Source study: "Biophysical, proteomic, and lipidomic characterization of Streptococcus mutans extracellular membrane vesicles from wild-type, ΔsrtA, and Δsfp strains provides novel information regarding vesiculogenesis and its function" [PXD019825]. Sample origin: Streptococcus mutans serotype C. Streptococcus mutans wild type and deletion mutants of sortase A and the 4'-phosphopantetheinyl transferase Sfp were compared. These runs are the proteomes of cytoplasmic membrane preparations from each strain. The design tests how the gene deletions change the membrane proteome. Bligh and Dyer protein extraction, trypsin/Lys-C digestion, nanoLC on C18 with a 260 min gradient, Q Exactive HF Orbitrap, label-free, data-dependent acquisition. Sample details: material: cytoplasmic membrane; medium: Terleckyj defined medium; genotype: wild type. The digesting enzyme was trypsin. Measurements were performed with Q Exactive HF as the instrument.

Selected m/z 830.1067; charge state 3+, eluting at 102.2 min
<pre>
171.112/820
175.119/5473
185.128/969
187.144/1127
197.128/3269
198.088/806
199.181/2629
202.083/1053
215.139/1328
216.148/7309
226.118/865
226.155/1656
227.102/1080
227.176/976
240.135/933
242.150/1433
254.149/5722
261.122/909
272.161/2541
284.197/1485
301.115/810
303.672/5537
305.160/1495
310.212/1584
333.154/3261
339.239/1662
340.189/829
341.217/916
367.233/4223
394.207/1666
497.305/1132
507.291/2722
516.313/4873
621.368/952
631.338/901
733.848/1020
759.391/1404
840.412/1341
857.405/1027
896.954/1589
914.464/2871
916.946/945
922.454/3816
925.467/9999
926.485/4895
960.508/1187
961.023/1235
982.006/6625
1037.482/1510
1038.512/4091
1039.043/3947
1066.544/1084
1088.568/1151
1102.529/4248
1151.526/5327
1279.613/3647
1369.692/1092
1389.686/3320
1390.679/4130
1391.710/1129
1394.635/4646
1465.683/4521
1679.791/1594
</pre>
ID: GTGPVLIGITLADKNDYQDLIDR with an M+1 precursor, probability 0.90
Modifications: none
Monoisotopic mass: 2486.3017 Da
Matched intensity: 57%
Bonds covered: 14 of 22
Order not shown by the fragments: G1-L6, T10-L11, L20-D22
Ions assigned:
171.11 → internal-IG
175.12 → y1
185.13 → internal-LA
187.14 → internal-IT-CO
197.13 → internal-PV
198.09 → b3-H2O
199.18 → internal-LI-CO
215.14 → internal-IT
227.18 → internal-LI
254.15 → internal-GPV
272.16 → internal-GIT
284.20 → internal-LIG
310.21 → internal-PVL
367.23 → internal-GPVL
394.21 → b5-H2O
507.29 → b6-H2O
516.31 → y4
631.34 → y5
759.39 → y6
840.41 → y14(2+)
896.95 → y15(2+)
916.95 → y16-NH3(2+)
922.45 → y7
925.47 → y16(2+)
982.01 → y17(2+)
1037.48 → y8
1151.53 → y9
1279.61 → y10
1394.64 → y11
1465.68 → y12
1679.79 → y14